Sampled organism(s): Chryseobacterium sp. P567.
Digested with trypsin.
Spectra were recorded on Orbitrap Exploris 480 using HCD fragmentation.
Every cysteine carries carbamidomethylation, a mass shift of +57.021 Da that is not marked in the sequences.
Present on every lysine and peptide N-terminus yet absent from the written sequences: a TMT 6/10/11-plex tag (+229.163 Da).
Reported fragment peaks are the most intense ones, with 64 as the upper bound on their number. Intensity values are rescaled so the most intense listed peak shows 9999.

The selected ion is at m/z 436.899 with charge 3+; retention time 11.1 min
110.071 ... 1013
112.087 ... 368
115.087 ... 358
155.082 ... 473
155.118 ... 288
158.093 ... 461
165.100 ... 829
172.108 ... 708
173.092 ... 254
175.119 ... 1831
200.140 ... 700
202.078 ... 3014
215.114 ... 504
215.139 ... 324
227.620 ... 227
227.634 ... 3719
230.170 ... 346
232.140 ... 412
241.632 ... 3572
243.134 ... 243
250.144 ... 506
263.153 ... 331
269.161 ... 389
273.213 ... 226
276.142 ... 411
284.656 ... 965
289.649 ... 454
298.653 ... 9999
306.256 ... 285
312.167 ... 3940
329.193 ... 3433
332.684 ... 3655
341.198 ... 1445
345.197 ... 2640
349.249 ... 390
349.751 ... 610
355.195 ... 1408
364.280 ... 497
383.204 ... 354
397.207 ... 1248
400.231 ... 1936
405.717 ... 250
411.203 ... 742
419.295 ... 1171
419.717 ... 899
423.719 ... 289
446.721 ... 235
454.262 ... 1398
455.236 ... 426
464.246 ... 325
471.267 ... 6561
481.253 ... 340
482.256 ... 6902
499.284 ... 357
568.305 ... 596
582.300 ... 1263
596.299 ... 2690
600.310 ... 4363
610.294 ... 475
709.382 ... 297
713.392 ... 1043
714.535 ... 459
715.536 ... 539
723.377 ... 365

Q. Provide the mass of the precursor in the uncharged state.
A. Applying (m/z − 1.00728) × 3 yields 1307.675 Da.

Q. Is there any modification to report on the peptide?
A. No, nothing to report.

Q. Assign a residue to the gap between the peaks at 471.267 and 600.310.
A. The interval measures 129.043 and matches glutamate (E), residue mass 129.043.

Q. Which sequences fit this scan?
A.
  DHNLEAAPGR, 99%

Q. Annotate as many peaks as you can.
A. 175.119 (y1), 232.140 (y2), 329.193 (y3), 165.100 (y3^2), 400.231 (y4), 471.267 (y5), 600.310 (y6), 713.392 (y7), 345.197 (b1), 482.256 (b2), 241.632 (b2^2), 596.299 (b3), 298.653 (b3^2), 709.382 (b4), 355.195 (b4^2), 419.717 (b5^2), 455.236 (b6^2), 158.093 (y1-17), 215.114 (y2-17), 312.167 (y3-17), 383.204 (y4-17), 582.300 (y6-18), 464.246 (b2-18), 289.649 (b3-18^2), 411.203 (b5-17^2), 446.721 (b6-17^2), 454.262 (a2), 568.305 (a3), 155.082 (PG internal), 215.139 (LE-28 internal), 243.134 (LE internal), 110.071 (immonium H), 112.087 (immonium R-17), 230.170 (cleaved tag)

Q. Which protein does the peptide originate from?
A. Efflux RND transporter permease subunit (EG352_11405, A0A5R9PKL1, Chryseobacterium indologenes), residues 211 to 220; it is shared, with other genes numbering 5.

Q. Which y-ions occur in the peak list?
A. y1, y2, y3, y4, y5, y6 and y7.

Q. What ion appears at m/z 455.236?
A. It is b6^2 at m/z 455.236: the first 6 residues (DHNLEA), charge 2+.

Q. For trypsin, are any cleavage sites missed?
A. No site was missed.